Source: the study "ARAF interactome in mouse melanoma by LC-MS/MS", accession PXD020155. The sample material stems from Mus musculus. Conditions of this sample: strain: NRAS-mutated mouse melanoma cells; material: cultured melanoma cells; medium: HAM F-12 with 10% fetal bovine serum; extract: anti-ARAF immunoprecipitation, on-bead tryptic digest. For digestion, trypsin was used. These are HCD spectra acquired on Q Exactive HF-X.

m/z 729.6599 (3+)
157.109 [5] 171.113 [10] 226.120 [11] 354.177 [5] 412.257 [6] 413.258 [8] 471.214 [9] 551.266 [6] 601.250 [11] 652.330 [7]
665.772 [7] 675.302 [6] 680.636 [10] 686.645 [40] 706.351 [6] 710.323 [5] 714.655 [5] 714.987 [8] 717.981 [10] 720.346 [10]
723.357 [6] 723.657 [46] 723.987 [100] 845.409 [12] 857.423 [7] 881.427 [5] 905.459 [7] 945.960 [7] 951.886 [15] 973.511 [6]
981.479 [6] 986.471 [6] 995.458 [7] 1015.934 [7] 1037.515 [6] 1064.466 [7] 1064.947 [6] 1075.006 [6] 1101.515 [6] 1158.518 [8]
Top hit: RKPMSQEEMEFIQRGGPE, carrying a calcium ion in place of two protons (+37.947 Da) at an undetermined site (unlikely, 25%) / another sequence or form (likely, 75%)
Marked peaks: {"y_8²⁺": 471.214, "y_10²⁺": 601.250, "y_11²⁺": 665.772, "y_16²⁺": 951.886, "y_17²⁺": 1015.934, "b_7": 857.423, "b_8": 986.471, "parent-H2O³⁺": 723.657, "parent-NH3³⁺": 723.987}